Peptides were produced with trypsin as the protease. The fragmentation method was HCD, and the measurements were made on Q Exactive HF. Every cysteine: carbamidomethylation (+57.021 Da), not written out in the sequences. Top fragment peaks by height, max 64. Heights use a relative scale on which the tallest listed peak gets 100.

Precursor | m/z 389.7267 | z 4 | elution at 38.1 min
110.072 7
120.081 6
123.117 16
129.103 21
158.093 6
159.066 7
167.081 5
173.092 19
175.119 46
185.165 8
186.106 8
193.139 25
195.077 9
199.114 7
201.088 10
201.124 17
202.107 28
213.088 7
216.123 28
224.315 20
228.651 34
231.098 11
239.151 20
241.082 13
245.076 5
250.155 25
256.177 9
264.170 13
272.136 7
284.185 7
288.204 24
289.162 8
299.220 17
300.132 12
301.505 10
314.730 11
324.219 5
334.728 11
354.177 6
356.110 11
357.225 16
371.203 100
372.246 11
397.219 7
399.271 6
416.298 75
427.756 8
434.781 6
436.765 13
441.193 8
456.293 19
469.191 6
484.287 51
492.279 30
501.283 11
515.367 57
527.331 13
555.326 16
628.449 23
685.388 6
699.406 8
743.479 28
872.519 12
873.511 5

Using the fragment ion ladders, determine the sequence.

Precursor record: m/z 389.7267 | charge 4+ | neutral mass 1554.878 Da.

y series | from C-terminus | start H2O + H+ (19.018):
y1 175.119: +156.101 = R
y2 288.204: +113.085 = L/I
y3 416.298: +128.094 = K
y4 515.367: +99.069 = V
y5 628.449: +113.082 = L/I
y6 743.479: +115.030 = D
y7 872.519: +129.040 = E
From the last y ion up to MH+: 683.37 = a gap, left open

For the b series, read from the N-terminus and start from a proton (1.007):
b2 256.177: +255.170 = a gap consistent with R + V
b3 371.203: +115.026 = D
b4 484.287: +113.084 = L/I
b5 555.326: +71.039 = A

b 555.326 plus y 872.519 differs from the neutral mass plus two protons by 129.05 = E

Sequence with mass gaps: [255.170 Da]DLAEEDLVKLR. Any L could be I.

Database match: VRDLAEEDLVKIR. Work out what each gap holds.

- VR: calculated 255.170, observed 255.170
The whole peptide comes to 1554.873 Da, against 1554.878 measured.

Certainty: very high
Interpreted peaks: b3 371.203, y3 416.298, y4 515.367, b4 484.287, y1 175.119, y8-H2O++ 492.279, y6 743.479, y2 288.204, y5 628.449, b2-NH3 239.151, internal AE-CO 173.092, a4 456.293, b5 555.326, y7++ 436.765, a5 527.331, y7 872.519, y6++ 372.246, y8++ 501.283, y5++ 314.730, internal AE 201.088, b2 256.177, y7-H2O++ 427.756, b3++ 186.106, internal RD 272.136, b3-NH3 354.177, y1-NH3 158.093, y3-NH3 399.271, b2-NH3++ 120.081, internal ED 245.076